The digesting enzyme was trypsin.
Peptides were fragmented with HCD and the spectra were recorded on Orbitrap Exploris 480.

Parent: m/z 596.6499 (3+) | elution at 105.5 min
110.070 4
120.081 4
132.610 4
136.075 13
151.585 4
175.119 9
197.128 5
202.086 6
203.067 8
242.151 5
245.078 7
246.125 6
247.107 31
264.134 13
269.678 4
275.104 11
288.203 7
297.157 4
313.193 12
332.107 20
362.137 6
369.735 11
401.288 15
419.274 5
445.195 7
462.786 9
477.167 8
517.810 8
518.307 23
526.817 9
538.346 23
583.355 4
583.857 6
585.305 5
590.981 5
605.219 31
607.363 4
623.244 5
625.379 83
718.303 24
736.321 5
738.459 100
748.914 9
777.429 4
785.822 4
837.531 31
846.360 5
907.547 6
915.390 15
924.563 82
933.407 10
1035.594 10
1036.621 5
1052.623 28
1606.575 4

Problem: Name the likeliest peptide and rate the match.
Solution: QYSDELQSVISHLLR, 99%

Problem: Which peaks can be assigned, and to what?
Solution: immonium H = 110.070; immonium Y = 136.075; y1+ = 175.119; internal-SD = 203.067; internal-LQ = 242.151; internal-DE = 245.078; a2+ = 264.134; y4++ = 269.678; b2-NH3+ = 275.104; y2+ = 288.203; y5++ = 313.193; internal-SDE = 332.107; b3-NH3+ = 362.137; y6++ = 369.735; y3+ = 401.288; y7++ = 419.274; internal-SDEL = 445.195; y8++ = 462.786; b4-NH3+ = 477.167; y9-H2O++ = 517.810; y9-NH3++ = 518.307; y9++ = 526.817; y4+ = 538.346; y10++ = 583.355; y10++ M+1 = 583.857; b5-H2O+ = 605.219; y5-H2O+ = 607.363; y5+ = 625.379; b6-H2O+ = 718.303; b6+ = 736.321; y6+ = 738.459; y13++ = 748.914; y7+ = 837.531; b7-H2O+ = 846.360; y8+ = 924.563; y9-NH3+ = 1035.594; y9+ = 1052.623

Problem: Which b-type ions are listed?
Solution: b6.

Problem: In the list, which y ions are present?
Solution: y1, y2, y3, y4, y5, y6, y7, y8, y9, y10 and y13.

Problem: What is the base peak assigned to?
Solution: The peak at m/z 738.459 is y6+: the last 6 residues (ISHLLR), charge 1+.